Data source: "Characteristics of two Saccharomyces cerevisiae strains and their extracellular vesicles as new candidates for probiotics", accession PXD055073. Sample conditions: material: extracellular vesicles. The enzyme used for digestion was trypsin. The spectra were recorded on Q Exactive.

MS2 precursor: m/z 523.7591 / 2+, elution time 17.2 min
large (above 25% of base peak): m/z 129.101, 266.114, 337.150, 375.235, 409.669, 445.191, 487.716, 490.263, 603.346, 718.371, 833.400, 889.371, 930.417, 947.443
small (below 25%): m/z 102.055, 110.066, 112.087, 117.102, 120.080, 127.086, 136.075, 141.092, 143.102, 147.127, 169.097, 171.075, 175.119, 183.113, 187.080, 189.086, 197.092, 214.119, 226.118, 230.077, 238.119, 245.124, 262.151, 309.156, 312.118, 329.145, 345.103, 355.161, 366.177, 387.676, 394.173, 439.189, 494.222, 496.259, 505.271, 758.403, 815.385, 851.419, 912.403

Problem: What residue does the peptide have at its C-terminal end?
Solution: Arginine (R)

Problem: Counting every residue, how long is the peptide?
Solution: The peptide has 9 residues.

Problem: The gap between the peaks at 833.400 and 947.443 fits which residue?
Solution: With a residue mass of 114.043, asparagine (N) matches the gap of 114.043.

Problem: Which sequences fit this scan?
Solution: VNDDLDISR (99%)

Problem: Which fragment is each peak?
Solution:
m/z 112.09: R-NH3 immonium
m/z 175.12: y1
m/z 197.09: b2-NH3
m/z 214.12: b2
m/z 230.08: internal ND
m/z 245.12: y2-NH3
m/z 262.15: y2
m/z 312.12: b3-NH3
m/z 329.15: b3
m/z 345.10: internal NDD
m/z 375.24: y3
m/z 490.26: y4
m/z 603.35: y5
m/z 718.37: y6
m/z 815.39: y7-H2O
m/z 833.40: y7
m/z 930.42: y8-NH3
m/z 947.44: y8